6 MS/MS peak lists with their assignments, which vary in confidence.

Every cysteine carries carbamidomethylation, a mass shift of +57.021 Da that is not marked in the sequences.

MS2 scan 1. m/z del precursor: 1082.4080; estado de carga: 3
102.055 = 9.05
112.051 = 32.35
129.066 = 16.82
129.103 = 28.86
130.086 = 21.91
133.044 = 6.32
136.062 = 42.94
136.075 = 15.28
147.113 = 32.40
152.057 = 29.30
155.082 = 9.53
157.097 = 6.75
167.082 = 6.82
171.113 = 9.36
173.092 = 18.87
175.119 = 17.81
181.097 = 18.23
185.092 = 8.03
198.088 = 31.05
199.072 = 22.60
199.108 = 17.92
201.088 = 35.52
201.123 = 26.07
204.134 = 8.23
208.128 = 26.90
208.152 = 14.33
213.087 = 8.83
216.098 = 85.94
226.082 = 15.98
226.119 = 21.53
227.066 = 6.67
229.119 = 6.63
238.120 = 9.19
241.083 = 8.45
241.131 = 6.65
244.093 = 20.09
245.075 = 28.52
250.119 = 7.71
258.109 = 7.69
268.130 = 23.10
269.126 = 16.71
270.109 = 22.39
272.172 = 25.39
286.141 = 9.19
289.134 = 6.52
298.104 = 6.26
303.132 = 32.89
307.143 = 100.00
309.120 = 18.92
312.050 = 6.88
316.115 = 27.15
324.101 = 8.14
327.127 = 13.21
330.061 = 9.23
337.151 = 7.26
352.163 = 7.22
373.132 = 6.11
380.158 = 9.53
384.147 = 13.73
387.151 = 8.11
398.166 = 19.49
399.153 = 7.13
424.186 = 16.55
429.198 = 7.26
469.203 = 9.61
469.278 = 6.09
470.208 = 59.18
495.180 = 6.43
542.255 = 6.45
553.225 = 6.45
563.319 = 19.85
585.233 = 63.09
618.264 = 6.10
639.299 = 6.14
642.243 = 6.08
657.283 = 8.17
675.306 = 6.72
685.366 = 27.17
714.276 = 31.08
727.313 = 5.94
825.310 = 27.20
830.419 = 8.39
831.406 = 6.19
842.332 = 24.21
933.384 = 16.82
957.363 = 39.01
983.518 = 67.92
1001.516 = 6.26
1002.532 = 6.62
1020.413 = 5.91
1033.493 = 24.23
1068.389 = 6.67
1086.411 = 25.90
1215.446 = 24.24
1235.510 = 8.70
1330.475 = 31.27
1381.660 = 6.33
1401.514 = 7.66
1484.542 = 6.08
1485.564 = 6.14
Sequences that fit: not identified

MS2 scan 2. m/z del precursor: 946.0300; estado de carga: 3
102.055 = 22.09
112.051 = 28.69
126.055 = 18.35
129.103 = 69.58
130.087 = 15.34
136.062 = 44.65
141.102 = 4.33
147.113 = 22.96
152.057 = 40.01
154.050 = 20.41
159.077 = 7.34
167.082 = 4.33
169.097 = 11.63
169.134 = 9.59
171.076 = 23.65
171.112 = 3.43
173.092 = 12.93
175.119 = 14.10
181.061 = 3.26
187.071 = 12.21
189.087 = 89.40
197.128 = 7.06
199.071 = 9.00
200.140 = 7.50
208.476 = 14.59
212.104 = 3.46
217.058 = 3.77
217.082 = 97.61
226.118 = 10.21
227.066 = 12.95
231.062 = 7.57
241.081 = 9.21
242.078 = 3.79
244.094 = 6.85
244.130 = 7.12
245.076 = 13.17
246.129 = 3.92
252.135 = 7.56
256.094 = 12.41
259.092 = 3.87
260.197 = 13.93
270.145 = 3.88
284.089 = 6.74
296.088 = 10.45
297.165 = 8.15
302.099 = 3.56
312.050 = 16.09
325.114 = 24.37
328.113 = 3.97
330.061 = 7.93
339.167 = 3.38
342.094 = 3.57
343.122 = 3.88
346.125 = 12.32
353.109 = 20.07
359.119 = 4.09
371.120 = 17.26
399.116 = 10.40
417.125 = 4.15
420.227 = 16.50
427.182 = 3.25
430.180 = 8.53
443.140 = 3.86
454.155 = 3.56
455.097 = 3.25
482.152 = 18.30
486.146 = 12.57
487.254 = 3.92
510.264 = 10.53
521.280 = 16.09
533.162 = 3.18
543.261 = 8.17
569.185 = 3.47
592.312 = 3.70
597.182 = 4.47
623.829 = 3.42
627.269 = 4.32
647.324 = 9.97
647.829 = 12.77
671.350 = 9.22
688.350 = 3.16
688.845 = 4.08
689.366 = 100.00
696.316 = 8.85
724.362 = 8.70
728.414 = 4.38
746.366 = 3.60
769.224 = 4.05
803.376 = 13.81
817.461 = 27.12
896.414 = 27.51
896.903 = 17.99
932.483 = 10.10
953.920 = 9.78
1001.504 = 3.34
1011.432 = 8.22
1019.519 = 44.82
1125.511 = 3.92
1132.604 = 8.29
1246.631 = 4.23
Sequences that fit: no peptide assigned

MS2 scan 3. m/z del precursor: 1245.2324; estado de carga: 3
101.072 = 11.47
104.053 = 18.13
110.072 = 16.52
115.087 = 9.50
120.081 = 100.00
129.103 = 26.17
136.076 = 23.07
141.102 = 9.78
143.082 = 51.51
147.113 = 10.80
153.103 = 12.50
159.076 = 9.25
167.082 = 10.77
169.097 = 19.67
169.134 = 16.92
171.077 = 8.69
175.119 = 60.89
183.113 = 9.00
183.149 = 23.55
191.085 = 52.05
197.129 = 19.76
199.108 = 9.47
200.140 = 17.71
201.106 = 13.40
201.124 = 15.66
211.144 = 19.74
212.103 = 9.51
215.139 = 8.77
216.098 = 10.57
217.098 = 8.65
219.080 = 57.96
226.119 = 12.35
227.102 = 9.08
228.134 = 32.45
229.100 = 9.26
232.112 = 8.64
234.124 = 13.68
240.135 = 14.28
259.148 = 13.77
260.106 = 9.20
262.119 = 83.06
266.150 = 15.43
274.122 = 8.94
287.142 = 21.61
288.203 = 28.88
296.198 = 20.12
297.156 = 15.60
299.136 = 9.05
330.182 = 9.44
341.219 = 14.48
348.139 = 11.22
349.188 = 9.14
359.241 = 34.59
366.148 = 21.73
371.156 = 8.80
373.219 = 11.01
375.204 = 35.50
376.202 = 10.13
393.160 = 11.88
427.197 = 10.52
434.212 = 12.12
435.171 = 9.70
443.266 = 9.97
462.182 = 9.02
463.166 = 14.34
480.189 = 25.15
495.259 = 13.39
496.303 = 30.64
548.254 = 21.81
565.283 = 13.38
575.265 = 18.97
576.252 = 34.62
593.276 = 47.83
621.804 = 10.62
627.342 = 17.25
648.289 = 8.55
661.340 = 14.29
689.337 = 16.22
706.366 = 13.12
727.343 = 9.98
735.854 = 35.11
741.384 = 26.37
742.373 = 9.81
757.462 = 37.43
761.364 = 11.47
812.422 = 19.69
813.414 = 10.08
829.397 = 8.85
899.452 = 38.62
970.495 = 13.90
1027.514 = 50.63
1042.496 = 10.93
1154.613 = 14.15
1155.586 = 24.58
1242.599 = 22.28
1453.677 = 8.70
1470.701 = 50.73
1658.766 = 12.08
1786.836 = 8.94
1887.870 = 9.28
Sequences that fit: no peptide assigned

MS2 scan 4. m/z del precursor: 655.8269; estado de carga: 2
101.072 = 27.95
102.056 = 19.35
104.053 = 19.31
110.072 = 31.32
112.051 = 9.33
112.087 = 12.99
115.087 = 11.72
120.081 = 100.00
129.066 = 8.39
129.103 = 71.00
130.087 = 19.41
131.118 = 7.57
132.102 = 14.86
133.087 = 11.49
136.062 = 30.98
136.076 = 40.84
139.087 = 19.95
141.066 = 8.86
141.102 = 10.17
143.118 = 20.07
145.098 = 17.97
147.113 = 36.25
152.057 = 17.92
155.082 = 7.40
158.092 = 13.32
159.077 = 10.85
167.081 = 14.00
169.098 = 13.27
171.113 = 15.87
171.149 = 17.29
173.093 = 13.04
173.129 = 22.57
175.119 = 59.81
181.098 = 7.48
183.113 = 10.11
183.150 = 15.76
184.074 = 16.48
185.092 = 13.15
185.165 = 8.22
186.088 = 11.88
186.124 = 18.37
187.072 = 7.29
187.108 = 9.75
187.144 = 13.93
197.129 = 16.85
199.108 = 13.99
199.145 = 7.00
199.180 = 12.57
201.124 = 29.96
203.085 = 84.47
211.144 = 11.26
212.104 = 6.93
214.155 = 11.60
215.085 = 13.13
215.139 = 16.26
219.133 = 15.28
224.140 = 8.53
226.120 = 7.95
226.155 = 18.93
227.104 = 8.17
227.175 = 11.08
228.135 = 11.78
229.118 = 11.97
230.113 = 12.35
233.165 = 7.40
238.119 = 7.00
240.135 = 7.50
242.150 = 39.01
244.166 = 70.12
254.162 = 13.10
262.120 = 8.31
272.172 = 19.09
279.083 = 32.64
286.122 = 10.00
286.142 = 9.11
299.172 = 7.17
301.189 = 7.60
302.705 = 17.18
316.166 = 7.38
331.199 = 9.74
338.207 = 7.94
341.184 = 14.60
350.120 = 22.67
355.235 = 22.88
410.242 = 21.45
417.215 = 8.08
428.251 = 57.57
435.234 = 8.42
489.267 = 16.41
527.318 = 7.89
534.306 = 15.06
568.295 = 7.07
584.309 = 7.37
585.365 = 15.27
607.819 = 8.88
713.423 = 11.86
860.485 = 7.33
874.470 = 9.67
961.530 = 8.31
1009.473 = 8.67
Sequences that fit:
1. M(+15.99)MATFSVVPSPK [favoured]
2. MM(+15.99)ATFSVVPSPK [outside chance]
The doubt is over which residue is modified.
Marked peaks under the best match: 104.053 [M immonium]; 120.081 [F immonium]; 129.103 [y1-H2O]; 130.087 [y1-NH3]; 147.113 [y1]; 215.085 [b2-CH4SO]; 226.155 [y2-H2O]; 244.166 [y2]; 279.083 [b2]; 286.122 [b3-CH4SO]; 331.199 [y3]; 350.120 [b3]; 410.242 [y4-H2O]; 428.251 [y4]; 527.318 [y5]; 713.423 [y7]; 860.485 [y8]; 961.530 [y9]

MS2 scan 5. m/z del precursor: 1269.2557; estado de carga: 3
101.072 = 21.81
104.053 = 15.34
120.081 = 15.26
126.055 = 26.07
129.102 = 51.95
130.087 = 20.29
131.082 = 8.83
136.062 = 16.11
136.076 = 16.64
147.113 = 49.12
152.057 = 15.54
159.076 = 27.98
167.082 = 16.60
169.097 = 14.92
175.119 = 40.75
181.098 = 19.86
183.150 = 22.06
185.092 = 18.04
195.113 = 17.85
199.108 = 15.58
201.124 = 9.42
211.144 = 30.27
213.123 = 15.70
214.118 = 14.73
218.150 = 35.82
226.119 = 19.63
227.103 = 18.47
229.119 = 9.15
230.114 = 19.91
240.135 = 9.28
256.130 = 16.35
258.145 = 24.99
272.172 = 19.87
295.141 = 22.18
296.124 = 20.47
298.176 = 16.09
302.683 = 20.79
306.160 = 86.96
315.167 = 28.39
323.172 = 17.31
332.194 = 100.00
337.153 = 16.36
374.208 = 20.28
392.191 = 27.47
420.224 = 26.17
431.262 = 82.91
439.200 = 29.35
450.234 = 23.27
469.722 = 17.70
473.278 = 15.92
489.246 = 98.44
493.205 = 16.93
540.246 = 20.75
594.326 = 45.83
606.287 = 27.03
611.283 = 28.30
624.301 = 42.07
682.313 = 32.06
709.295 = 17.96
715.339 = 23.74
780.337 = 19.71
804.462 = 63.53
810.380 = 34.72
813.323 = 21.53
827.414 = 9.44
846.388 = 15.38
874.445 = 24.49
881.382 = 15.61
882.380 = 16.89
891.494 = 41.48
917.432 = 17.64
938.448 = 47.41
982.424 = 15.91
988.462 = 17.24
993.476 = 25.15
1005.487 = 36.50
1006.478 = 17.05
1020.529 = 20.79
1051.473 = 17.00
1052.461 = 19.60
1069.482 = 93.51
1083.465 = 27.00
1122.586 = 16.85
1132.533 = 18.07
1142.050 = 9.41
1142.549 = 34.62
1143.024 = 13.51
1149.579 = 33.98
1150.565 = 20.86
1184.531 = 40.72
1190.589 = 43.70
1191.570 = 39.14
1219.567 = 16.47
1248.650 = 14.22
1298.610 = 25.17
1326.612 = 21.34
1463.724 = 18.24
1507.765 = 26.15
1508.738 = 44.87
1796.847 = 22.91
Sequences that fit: no peptide assigned

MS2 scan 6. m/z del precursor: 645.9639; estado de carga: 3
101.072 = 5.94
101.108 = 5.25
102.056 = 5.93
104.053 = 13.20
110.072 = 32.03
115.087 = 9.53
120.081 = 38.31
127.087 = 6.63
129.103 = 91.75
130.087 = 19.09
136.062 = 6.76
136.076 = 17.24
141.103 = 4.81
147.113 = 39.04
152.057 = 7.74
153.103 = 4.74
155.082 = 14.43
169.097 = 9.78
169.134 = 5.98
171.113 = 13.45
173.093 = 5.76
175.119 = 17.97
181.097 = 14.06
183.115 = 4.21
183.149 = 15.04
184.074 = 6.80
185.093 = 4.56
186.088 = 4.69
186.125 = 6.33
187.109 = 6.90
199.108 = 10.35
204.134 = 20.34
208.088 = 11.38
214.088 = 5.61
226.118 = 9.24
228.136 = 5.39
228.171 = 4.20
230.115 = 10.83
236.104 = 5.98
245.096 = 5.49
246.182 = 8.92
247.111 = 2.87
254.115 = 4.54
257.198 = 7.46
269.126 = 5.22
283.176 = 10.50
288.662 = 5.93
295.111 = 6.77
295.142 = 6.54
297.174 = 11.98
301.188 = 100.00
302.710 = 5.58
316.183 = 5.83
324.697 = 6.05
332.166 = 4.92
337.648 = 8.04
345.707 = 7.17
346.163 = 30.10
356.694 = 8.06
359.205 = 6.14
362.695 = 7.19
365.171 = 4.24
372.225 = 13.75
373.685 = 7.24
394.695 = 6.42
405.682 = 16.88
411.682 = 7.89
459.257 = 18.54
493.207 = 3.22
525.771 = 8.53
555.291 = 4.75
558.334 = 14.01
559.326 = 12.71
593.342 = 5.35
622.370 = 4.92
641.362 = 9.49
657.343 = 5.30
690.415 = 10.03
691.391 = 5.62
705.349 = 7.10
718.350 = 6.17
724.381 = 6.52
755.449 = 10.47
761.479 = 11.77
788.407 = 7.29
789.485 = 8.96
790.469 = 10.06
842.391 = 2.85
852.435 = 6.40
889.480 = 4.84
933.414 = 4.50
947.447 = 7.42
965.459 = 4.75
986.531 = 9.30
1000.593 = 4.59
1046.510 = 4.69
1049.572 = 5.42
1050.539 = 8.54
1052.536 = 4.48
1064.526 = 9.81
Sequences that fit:
1. KKSS(+79.97)PM(+15.99)MPTFM(+15.99)VSAPGK [uncertain]
2. KKSS(+79.97)PMM(+15.99)PTFM(+15.99)VSAPGK [outside chance]
3. KKS(+79.97)SPM(+15.99)MPTFM(+15.99)VSAPGK [outside chance]
The doubt is over which residue is modified.
Marked peaks under the best match: 101.108 [a1]; 104.053 [M immonium]; 120.081 [F immonium]; 127.087 [internal-PG-CO]; 129.103 [b2 2+]; 130.087 [y1-NH3]; 141.103 [internal-AP-CO]; 147.113 [y1]; 155.082 [internal-PG]; 169.097 [internal-AP]; 171.113 [internal-PT-CO]; 181.097 [internal-PT-H2O]; 186.125 [y2-H2O]; 187.109 [y2-NH3]; 199.108 [internal-PT]; 204.134 [y2]; 226.118 [internal-APG]; 245.096 [internal-PM(+15.99)]; 247.111 [b4-H2O 2+]; 257.198 [b2]; 283.176 [y3-H2O]; 295.111 [internal-FM(+15.99)]; 301.188 [y3]; 372.225 [y4]; 394.695 [b7-H3PO4 2+]; 459.257 [y5]; 493.207 [internal-PTFM(+15.99)]; 525.771 [y10 2+]; 558.334 [y6]; 641.362 [y7-CH4SO]; 657.343 [b6-H3PO4]; 852.435 [y8]; 889.480 [y9-CH4SO]; 986.531 [y10-CH4SO]; 1050.539 [y10]

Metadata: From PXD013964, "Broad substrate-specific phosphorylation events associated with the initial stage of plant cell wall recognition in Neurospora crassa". The origin of the sample is Neurospora crassa. What were the spectra measured on? Q Exactive.